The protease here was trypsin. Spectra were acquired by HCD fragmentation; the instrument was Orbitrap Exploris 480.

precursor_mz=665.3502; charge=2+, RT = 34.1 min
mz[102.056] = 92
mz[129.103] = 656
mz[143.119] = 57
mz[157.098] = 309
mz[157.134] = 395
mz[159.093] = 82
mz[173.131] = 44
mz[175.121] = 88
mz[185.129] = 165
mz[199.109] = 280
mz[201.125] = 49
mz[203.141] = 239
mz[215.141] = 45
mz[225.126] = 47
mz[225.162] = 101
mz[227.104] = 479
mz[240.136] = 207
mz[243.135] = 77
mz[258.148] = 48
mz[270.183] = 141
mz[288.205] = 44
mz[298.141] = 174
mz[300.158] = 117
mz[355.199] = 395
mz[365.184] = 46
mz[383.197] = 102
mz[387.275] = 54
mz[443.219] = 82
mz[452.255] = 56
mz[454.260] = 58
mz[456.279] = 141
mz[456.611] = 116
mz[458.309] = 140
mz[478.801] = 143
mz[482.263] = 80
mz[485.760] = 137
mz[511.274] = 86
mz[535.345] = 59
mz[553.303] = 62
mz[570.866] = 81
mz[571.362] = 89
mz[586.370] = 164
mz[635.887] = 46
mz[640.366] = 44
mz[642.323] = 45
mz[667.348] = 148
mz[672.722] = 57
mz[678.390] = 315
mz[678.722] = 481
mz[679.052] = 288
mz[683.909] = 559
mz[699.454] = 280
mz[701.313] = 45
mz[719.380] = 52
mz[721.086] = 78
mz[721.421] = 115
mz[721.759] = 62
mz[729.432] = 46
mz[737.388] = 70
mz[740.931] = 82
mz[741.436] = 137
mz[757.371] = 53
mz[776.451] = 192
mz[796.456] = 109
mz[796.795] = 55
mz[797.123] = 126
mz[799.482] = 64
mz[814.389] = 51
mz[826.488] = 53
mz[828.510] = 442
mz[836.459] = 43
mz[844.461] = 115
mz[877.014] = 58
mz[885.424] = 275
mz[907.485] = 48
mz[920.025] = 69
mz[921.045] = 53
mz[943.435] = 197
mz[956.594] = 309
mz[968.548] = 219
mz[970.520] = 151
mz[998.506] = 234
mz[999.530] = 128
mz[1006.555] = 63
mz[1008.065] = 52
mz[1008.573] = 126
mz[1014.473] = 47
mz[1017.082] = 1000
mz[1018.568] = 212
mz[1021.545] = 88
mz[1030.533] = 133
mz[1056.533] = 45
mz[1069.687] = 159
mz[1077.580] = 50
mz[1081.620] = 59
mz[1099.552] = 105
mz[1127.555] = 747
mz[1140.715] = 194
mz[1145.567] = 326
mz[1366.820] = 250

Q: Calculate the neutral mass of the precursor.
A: 1328.686 Da, calculated as (m/z − 1.00728) × 2.

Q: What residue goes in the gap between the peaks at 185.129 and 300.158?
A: Difference 115.029, in line with aspartate (D) (residue mass 115.027).

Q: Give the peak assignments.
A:
y2 +LA	203.141
y6	729.432
y7 +D	844.461
y8 +W	1030.533
y9 +D	1145.567
b2 +AL	185.129
b3 +D	300.158
b6 +WDR	757.371
b7 +Q	885.424
b7^2+	443.219
b8 +I	998.506
b9 +E	1127.555
a2	157.134
a8	970.520
imm E	102.056
imm W	159.093

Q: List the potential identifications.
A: ALDWDRQIELA - 0.99

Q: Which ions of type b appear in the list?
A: b2, b3, b6, b7, b8 and b9.

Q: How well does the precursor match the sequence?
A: The calculated value is m/z 665.3435, and the resulting error is +10.1 ppm.

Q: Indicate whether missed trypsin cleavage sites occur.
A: Yes; the enzyme missed 1, after R6.